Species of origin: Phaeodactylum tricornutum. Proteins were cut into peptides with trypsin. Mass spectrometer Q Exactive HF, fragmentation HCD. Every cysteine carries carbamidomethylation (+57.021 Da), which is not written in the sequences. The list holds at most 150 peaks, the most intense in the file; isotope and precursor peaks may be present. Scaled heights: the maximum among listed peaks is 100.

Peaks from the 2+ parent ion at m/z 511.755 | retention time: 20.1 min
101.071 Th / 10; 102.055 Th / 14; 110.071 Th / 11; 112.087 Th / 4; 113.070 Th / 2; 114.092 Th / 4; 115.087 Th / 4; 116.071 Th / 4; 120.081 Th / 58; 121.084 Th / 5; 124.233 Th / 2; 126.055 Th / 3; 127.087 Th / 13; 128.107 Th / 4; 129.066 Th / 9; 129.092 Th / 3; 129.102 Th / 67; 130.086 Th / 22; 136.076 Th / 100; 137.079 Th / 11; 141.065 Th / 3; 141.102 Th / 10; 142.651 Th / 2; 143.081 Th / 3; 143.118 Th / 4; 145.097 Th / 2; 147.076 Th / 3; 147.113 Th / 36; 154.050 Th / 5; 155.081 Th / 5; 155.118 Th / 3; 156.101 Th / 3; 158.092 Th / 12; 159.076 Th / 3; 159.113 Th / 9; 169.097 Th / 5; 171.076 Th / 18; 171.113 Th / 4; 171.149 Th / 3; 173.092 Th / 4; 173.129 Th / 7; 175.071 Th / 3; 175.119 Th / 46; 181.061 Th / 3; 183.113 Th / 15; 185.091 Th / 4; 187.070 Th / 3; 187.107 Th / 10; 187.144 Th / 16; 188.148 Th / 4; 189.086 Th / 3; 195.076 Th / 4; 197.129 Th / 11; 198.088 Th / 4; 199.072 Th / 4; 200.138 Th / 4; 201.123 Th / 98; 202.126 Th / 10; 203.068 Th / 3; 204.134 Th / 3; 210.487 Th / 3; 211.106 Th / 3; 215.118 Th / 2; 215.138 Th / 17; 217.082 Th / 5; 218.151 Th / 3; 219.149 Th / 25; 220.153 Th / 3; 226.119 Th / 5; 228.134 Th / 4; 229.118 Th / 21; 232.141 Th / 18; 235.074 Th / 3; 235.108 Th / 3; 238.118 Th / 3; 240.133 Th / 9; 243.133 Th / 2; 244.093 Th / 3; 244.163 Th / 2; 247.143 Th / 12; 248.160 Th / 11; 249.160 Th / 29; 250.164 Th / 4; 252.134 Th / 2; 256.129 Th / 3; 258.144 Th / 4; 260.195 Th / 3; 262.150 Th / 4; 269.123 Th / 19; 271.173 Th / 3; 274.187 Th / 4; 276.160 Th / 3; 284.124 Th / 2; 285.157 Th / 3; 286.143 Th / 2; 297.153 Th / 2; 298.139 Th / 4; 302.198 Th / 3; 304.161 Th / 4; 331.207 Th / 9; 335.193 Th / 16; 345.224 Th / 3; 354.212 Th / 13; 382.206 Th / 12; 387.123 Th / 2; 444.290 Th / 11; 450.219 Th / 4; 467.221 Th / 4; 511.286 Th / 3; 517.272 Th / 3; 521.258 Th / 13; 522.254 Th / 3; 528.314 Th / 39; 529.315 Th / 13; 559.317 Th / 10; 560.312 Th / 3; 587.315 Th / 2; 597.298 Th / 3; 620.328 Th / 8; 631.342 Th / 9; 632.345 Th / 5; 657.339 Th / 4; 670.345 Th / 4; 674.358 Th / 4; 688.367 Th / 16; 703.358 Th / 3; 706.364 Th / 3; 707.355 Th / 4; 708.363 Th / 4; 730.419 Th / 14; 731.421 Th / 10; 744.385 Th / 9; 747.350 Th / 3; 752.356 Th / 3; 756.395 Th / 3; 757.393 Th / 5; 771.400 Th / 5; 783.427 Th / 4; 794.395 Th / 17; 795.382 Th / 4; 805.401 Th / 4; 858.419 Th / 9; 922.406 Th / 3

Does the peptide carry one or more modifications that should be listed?
The answer is no.

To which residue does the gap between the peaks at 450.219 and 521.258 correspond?
Delta = 71.039; match: alanine (A) (residue mass 71.037).

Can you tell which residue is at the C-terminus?
K (lysine).

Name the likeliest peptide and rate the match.
DLSSVADSTK (firm)

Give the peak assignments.
* 129.102 = y1-H2O
* 130.086 = y1-NH3
* 147.113 = y1
* 201.123 = a2
* 202.126 = a2 isotope
* 211.106 = b2-H2O
* 229.118 = b2
* 240.133 = internal SVA-H2O
* 248.160 = y2
* 258.144 = internal SVA
* 298.139 = b3-H2O
* 335.193 = y3
* 450.219 = y4
* 521.258 = y5
* 620.328 = y6
* 707.355 = y7
* 794.395 = y8

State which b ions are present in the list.
b2.